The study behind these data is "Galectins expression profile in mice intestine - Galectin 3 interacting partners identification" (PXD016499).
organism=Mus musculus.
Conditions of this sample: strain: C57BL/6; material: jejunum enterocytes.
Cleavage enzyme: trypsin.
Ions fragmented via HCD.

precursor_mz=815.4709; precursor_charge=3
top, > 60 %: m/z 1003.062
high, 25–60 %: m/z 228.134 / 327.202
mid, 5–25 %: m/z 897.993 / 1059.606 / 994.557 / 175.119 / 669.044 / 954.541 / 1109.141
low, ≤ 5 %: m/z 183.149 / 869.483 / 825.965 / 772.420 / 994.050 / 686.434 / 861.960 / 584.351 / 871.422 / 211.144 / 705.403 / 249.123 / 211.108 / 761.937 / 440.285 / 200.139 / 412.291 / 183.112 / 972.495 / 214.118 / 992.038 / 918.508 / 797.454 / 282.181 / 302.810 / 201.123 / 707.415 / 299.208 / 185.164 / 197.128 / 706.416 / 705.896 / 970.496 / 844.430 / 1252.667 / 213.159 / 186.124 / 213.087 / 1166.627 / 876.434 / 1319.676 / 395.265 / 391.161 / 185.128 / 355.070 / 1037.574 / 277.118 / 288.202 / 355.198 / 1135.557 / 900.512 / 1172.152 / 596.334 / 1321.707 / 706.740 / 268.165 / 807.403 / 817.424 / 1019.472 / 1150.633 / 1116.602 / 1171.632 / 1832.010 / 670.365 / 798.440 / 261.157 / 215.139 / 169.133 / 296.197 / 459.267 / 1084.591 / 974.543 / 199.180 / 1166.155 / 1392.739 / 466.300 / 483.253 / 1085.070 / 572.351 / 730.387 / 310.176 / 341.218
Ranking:
1. INVLPLGSGAIAGNPLGVDRELLR	very strong, 99%
Modifications: none; Monoisotopic mass: 2443.3911 Da; Error: -0.1 ppm; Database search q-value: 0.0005; Organism: Mus musculus; Order taken from the database: A12-N14, P15-D19, R20-L22
Interpreted peaks:
175.119: y(1)
288.202: y(2)
686.434: y(5)
584.351: y(10) 2+
705.403: y(13) 2+
761.937: y(14) 2+
797.454: y(15) 2+
825.965: y(16) 2+
869.483: y(17) 2+
897.993: y(18) 2+
954.541: y(19) 2+
1003.062: y(20) 2+
1059.606: y(21) 2+
706.740: y(21) 3+
1109.141: y(22) 2+
1166.155: y(23) 2+
228.134: b(2)
327.202: b(3)
440.285: b(4)
1321.707: y(12)-NH3
994.050: y(20)-H2O 2+
994.557: y(20)-NH3 2+
211.108: b(2)-NH3
310.176: b(3)-NH3
200.139: a(2)
299.208: a(3)
412.291: a(4)
183.149: int LP-CO
185.128: int AI
185.164: int VL-CO
186.124: int NV-CO
211.144: int LP
213.159: int VL
214.118: int NV
268.165: int PLG
355.198: int PLGS
483.253: int PLGSGA